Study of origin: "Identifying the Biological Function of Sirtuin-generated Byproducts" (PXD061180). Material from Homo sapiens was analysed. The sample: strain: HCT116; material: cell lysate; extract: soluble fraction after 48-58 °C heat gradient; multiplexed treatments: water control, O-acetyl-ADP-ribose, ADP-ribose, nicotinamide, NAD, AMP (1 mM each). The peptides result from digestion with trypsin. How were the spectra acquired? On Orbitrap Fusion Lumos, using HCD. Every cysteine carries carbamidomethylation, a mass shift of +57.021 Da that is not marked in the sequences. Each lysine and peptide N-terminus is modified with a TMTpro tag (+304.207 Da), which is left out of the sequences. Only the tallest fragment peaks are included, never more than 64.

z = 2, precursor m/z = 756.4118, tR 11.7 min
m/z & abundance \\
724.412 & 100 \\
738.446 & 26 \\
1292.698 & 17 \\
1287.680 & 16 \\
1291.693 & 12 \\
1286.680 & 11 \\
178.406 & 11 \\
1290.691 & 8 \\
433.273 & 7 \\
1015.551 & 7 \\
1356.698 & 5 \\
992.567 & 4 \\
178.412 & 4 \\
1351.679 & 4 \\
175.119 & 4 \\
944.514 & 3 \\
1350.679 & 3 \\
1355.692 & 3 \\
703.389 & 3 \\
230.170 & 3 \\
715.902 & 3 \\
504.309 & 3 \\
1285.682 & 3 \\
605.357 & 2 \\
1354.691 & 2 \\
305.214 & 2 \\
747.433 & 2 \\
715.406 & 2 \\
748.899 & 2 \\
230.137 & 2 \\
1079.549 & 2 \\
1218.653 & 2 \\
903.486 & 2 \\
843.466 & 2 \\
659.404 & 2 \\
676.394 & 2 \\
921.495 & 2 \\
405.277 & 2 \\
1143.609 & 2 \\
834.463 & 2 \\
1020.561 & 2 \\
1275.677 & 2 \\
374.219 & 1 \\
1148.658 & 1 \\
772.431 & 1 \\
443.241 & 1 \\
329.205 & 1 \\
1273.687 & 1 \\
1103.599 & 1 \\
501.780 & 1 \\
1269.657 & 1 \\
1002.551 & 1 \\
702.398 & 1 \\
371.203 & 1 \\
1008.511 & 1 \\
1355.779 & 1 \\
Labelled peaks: 175.119 y1; 1008.511 y10; 1079.549 y11; 433.273 b1; 504.309 b2; 605.357 b3; 676.394 b4; 747.433 b5; 834.463 b6; 921.495 b7; 1020.561 b8; 772.431 y8-CH4SO; 843.466 y9-CH4SO; 944.514 y10-CH4SO; 1015.551 y11-CH4SO; 903.486 b7-H2O; 1002.551 b8-H2O; 1103.599 b9-CH4SO; 405.277 a1; 992.567 a8; 724.412 precursor-CH4SO++; 305.214 intact tag
Best match: QATAASSVM[+15.9949]VAR (0.90)
Modified residues: oxidation on M9 | Elemental formula: C56[13C]7H111N17[15N]2O21S | Share of listed intensity explained: 49% | Bonds covered: 9 of 11 | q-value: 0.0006 | Order not shown by the fragments: M9-A11